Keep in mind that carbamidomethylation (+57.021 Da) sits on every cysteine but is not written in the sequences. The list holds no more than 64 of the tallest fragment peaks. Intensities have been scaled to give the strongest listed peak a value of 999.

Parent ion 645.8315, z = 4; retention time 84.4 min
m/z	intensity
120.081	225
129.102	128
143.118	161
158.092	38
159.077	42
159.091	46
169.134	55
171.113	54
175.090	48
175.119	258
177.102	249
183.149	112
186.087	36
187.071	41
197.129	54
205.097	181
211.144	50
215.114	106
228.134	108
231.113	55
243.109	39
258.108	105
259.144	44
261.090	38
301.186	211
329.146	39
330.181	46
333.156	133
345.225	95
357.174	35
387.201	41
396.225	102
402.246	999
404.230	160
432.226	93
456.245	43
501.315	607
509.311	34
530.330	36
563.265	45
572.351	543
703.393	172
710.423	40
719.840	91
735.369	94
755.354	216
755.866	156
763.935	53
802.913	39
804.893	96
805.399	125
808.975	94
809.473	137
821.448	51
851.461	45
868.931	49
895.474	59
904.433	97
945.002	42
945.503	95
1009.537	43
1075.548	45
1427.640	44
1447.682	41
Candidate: GFAGVMETFDNTRPIVAAMAVGIGR (99%)
Modifications: none; Calculated monoisotopic mass: 2579.2988 Da; Mass error: -0.8 ppm; Explained intensity: 63%; Backbone bonds with an ion: 11 of 24; Precursor neutral mass: 2579.297 Da; Order not fixed by the main ion series: G1-F2, A3-G4, T8-A18, I23-G24
Assignments:
Imm-F: 120.081
int(VA-CO): 143.118
y1-NH3: 158.092
int(VA): 171.113
y1: 175.119
a2: 177.102
int(PI-CO): 183.149
b2: 205.097
int(PI): 211.144
y2-NH3: 215.114
int(AGV): 228.134
int(VM): 231.113
int(ME): 261.090
b4: 333.156
y3: 345.225
y4: 402.246
a5: 404.230
b5: 432.226
y5: 501.315
b6: 563.265
y6: 572.351
y7: 703.393
y18^2: 945.002
y18^2 iso1: 945.503
y19^2: 1009.537

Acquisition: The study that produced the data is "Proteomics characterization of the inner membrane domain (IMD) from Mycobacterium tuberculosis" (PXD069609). Organism of origin: Mycobacterium tuberculosis TBR27. Conditions of this sample: material: inner membrane domain fraction; medium: Middlebrook 7H9 with OADC. Digestion: trypsin. Acquired on Q Exactive.